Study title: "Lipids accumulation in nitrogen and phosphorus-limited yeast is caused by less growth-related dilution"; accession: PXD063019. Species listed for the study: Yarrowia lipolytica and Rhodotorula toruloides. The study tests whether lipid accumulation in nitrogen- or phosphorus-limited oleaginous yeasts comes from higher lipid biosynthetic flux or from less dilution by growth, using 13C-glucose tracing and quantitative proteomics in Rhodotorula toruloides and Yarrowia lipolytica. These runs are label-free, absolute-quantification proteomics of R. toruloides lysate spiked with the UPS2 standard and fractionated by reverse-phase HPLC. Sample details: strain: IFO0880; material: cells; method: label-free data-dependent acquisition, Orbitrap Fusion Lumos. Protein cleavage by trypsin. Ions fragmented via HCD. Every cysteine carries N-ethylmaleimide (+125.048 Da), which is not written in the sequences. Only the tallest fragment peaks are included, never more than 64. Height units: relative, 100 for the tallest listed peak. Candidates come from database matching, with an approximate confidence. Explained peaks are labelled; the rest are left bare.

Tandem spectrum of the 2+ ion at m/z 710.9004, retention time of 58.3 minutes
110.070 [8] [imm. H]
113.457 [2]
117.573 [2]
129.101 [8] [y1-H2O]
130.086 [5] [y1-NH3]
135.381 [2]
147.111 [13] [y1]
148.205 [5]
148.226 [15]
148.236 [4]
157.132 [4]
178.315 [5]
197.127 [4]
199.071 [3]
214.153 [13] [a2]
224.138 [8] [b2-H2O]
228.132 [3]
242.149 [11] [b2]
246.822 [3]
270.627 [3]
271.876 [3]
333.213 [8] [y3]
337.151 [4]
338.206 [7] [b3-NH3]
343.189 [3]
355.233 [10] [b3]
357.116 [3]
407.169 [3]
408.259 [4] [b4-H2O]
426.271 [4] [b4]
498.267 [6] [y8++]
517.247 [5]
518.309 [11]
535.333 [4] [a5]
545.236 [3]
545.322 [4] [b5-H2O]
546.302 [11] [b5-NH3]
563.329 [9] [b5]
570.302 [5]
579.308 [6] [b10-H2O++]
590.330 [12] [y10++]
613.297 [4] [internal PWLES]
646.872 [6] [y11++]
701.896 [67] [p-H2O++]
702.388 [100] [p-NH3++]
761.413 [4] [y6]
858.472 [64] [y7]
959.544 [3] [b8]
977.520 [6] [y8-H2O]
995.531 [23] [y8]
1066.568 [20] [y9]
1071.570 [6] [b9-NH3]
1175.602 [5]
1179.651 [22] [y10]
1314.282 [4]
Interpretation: QLLAHPWLESVK [0.99]
PTMs: none
Molecular formula: C67H105N17O17
Monoisotopic mass: 1419.7874 Da
Precursor mass error: -0.8 ppm
Bonds covered: 9 of 11
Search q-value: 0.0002
Residues the ladder does not order: W7-L8, S10-V11